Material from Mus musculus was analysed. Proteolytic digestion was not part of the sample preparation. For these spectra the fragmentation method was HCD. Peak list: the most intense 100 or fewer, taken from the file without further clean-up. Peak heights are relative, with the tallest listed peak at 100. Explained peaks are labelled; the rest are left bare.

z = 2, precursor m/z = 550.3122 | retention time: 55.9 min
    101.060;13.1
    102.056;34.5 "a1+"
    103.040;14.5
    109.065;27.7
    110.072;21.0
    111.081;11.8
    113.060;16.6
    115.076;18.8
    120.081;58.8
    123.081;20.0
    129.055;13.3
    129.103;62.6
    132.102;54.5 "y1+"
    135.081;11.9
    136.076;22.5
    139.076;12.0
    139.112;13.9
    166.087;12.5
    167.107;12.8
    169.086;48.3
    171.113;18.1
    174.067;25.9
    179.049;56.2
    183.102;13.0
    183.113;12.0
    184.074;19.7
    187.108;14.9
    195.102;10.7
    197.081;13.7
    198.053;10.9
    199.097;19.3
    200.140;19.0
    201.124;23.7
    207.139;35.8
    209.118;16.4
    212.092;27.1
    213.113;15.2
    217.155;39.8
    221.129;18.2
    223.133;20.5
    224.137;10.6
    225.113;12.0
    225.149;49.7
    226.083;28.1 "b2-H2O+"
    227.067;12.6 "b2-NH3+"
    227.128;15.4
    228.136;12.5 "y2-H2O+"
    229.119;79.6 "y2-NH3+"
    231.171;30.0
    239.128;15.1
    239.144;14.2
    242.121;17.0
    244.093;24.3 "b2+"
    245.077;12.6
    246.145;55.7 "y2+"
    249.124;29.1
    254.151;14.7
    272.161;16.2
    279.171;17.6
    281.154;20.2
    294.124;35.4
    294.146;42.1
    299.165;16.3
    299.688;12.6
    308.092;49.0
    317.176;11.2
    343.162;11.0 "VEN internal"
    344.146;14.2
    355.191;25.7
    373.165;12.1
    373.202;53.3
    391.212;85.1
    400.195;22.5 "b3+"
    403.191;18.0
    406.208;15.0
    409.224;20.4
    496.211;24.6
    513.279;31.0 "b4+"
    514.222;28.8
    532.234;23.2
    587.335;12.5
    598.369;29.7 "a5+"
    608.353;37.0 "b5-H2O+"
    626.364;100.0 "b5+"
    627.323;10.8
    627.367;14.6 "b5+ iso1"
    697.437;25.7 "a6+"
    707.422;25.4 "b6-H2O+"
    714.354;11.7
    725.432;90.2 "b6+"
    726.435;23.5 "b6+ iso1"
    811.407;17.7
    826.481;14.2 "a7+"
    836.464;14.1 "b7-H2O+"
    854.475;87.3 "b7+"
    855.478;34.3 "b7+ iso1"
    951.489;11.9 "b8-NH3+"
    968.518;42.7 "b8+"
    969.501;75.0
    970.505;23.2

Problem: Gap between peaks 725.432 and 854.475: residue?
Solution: The interval measures 129.043 and matches glutamate (E), residue mass 129.043.

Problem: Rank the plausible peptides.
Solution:
* ENRLIVENL - 99%

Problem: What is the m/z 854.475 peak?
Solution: m/z 854.475 is b7+: the first 7 residues (ENRLIVE), charge 1+.

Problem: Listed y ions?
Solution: y1 and y2.

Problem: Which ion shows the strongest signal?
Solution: The ion b5+ accounts for m/z 626.364: the first 5 residues (ENRLI), charge 1+.